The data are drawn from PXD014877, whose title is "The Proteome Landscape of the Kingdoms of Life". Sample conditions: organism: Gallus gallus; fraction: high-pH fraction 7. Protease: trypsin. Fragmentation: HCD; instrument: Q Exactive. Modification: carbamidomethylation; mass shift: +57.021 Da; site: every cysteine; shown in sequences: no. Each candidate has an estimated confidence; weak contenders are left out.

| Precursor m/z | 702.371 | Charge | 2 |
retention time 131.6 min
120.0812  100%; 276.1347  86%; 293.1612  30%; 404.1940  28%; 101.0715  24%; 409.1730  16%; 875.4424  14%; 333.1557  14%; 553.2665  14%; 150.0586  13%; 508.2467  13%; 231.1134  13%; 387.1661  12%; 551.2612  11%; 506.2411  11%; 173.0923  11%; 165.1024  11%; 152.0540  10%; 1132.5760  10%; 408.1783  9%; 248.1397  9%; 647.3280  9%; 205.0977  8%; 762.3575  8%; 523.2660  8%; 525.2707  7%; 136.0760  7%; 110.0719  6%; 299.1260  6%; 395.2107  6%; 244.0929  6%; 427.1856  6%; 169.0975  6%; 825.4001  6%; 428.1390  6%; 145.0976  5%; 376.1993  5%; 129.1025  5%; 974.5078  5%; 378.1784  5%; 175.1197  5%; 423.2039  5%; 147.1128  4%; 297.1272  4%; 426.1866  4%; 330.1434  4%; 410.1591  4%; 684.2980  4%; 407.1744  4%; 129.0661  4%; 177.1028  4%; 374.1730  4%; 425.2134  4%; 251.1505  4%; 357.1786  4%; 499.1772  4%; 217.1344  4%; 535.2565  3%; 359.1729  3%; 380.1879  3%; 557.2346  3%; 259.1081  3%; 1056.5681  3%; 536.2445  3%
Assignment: TAVGTVLDGMNIGR
Estimated probability: 90%
PTMs: none
Calculated monoisotopic mass: 1402.7238 Da
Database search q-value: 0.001
Fragment ions: y8 875.4424, b2 173.0923, y11 1132.5760, y6 647.3280, y7 762.3575, a2 145.0976, y9 974.5078, y1 175.1197